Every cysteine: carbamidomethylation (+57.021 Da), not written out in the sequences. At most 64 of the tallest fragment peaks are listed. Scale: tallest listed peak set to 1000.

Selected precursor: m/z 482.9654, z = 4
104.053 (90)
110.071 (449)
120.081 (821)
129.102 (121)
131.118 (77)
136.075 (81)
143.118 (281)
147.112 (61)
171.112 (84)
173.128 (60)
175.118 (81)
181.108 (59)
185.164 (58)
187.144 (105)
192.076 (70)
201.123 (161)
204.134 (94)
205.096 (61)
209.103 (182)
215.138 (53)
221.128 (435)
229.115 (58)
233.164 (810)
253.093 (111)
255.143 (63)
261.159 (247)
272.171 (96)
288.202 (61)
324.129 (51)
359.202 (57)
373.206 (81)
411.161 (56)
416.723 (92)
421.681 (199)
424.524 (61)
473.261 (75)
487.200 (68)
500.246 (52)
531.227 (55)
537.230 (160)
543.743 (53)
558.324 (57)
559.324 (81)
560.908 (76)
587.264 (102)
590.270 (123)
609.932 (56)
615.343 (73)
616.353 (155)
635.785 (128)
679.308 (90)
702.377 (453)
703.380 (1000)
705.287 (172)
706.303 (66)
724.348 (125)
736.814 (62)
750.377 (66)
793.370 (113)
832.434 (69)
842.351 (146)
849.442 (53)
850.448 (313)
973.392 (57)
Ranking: {"TFAHDSPSLMHDCASPR": "99%"}
PTMs: only the fixed ones
Elemental formula: C80H121N25O27S2
Precursor error: +1.0 ppm
Share of listed intensity explained: 39%
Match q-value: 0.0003
Measured neutral mass: 1927.832 Da
Peptide ends: one end was not made by the enzyme
Identified fragments: imm(M) (104.053); imm(H) (110.071); imm(F) (120.081); y1 (175.118); a2 (221.128); b4^2 (229.115); y2-17 (255.143); y2 (272.171); AHD internal (324.129); y3 (359.202); AHDS internal (411.161); y7^2 (421.681); y8^2 (487.200); y14^3 (537.230); y9^2 (543.743); y15^3 (560.908); y10^2 (587.264); y5 (590.270); y16^3 (609.932); y11^2 (635.785); y12^2 (679.308); y6 (705.287); y13^2 (736.814); y7 (842.351); y8 (973.392)

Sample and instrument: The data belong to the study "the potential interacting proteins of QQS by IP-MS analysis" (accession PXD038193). The sample originates from Arabidopsis thaliana. Sample conditions: material: anthers; time: flower stage 12-15; genotype: wild type; extract: anti-FLAG immunoprecipitation. Enzymatic digestion was performed using trypsin. Instrument: LTQ; fragmentation: HCD.